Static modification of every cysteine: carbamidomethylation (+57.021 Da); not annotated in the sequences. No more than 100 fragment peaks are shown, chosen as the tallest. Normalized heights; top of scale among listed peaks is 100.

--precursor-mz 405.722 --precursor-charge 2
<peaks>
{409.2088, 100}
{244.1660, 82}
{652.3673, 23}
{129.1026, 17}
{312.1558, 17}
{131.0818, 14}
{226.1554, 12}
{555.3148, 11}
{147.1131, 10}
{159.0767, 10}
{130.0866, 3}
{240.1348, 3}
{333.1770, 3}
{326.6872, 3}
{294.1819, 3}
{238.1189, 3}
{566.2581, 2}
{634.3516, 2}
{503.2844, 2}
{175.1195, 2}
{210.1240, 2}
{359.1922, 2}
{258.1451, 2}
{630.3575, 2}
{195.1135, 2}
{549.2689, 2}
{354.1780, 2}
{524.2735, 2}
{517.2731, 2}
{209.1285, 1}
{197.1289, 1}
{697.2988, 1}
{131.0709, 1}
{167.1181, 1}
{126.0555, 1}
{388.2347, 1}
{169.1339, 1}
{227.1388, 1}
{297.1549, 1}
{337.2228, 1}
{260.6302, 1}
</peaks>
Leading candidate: GTPPVDPK
Confidence: 99%
Modifications: none
Formula: C36H59N9O12
Matched intensity: 91%
Protein match: Protein PRRC2A (Prrc2a, Q7TSC1)
Observed mass: 809.429 Da
Order not fixed by the main ion series: G1-T2, P4-V5
Explained peaks: 147.11 is y1 | 244.17 is y2 | 359.19 is y3 | 555.31 is y5 | 652.37 is y6 | 326.69 is y6^2+ | 159.08 is b2 | 129.10 is y1-H2O | 130.09 is y1-NH3 | 226.16 is y2-H2O | 227.14 is y2-NH3 | 634.35 is y6-H2O | 238.12 is b3-H2O | 549.27 is b6-H2O | 131.08 is a2 | 167.12 is int PP-CO | 169.13 is int PV-CO | 195.11 is int PP | 197.13 is int PV | 294.18 is int PPV | 312.16 is int PVD | 409.21 is int PPVD

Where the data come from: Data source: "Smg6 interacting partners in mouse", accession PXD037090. Organism: Mus musculus. The digesting enzyme was trypsin. The peptide ions were fragmented by HCD; the mass spectrometer was LTQ Orbitrap Elite.